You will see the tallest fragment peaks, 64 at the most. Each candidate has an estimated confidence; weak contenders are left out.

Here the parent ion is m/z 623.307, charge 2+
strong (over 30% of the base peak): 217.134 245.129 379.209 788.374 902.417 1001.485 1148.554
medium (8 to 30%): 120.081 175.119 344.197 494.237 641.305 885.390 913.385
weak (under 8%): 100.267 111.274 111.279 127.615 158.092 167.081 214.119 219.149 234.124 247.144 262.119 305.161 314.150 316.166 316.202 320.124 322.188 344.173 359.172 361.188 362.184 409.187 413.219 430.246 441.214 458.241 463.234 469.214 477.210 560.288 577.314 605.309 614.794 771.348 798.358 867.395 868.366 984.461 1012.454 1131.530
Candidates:
1. PFVNFFDGFR - 0.99
Calculated mass: 1244.5978 Da; Matched intensity: 94%; Neutral mass: 1244.599 Da; Specificity: one end was not made by the enzyme; Stretches of unproven order: none
Interpreted peaks: 175.119 y1 +R; 322.188 y2 +F; 379.209 y3 +G; 494.237 y4 +D; 641.305 y5 +F; 788.374 y6 +F; 902.417 y7 +N; 1001.485 y8 +V; 1148.554 y9 +F; 245.129 b2 +PF; 344.197 b3 +V; 458.241 b4 +N; 605.309 b5 +F; 158.092 y1-NH3; 305.161 y2-NH3; 362.184 y3-NH3; 477.210 y4-NH3; 771.348 y6-NH3; 885.390 y7-NH3; 984.461 y8-NH3; 1131.530 y9-NH3; 441.214 b4-NH3; 217.134 a2; 316.202 a3; 430.246 a4; 577.314 a5; 614.794 precursor-NH3 2+; 214.119 internal VN; 219.149 internal FV-CO; 234.124 internal NF-CO; 247.144 internal FV; 262.119 internal NF; 320.124 internal FDG; 361.188 internal FVN; 409.187 internal NFF; 120.081 F immonium

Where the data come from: The sample was sourced from Prevotella intermedia ATCC 25611 = DSM 20706. Experimental condition: strain: ATCC 25611. Enzyme used for proteolysis: trypsin. Acquisition: HCD on Orbitrap Fusion Lumos.